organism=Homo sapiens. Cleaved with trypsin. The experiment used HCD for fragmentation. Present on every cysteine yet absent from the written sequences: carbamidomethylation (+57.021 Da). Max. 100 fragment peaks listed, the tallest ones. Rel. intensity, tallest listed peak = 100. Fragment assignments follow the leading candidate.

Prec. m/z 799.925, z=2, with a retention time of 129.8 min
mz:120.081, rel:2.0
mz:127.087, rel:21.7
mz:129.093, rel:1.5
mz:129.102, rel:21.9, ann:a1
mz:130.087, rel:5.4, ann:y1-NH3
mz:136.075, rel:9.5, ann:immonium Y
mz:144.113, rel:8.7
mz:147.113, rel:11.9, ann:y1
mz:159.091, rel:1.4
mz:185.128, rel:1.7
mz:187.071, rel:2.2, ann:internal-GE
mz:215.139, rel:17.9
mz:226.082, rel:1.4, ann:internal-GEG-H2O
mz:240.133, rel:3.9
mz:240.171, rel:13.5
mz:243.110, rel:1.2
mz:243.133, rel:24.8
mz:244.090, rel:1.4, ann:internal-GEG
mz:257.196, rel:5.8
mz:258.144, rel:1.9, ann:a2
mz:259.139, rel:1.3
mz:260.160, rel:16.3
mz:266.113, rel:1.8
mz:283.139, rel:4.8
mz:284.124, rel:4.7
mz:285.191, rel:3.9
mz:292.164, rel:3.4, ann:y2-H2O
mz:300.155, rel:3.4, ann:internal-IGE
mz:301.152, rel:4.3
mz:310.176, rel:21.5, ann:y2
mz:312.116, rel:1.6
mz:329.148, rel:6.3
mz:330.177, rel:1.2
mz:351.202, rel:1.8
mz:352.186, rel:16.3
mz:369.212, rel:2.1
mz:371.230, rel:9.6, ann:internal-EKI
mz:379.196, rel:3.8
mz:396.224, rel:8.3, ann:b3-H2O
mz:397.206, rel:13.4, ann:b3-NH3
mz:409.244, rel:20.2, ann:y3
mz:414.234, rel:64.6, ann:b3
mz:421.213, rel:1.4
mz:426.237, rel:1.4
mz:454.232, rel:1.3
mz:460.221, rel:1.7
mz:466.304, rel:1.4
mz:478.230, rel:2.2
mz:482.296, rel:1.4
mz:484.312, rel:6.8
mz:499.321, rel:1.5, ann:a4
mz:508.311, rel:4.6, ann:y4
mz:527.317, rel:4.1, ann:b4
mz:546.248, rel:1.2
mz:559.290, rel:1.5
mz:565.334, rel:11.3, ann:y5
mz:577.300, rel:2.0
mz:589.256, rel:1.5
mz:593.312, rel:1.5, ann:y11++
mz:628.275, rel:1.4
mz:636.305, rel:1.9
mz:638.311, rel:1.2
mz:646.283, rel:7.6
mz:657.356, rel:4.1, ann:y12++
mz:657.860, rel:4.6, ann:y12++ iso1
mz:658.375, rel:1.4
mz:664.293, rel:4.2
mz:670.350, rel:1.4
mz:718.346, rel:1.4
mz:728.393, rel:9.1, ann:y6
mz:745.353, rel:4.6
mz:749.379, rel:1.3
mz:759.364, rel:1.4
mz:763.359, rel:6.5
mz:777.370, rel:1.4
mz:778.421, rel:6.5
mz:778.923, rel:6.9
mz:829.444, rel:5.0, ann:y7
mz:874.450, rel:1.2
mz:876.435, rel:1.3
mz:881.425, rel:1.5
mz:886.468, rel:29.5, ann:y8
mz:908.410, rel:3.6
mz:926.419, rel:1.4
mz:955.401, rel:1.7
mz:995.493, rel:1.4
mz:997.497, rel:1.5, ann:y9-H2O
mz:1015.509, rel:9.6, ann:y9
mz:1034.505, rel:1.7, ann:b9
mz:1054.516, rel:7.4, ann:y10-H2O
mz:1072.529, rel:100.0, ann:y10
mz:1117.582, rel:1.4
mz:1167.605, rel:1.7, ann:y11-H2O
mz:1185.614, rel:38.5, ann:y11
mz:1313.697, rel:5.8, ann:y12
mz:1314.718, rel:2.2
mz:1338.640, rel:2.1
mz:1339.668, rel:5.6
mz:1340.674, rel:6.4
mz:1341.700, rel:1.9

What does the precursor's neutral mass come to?
In daltons, 1597.835, from (m/z − 1.00728) × 2.

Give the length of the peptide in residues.
Length: 14 residues.

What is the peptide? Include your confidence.
[Carbamyl]-IEKIGEGTYGVVYK, confident, 98%

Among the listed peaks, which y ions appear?
y1, y2, y3, y4, y5, y6, y7, y8, y9, y10, y11 and y12.

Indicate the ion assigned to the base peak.
Peak m/z 1072.529 -> y10: the last 10 residues (GEGTYGVVYK), charge 1+.

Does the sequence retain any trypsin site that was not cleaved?
1, located after K3.

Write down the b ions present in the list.
b3, b4 and b9.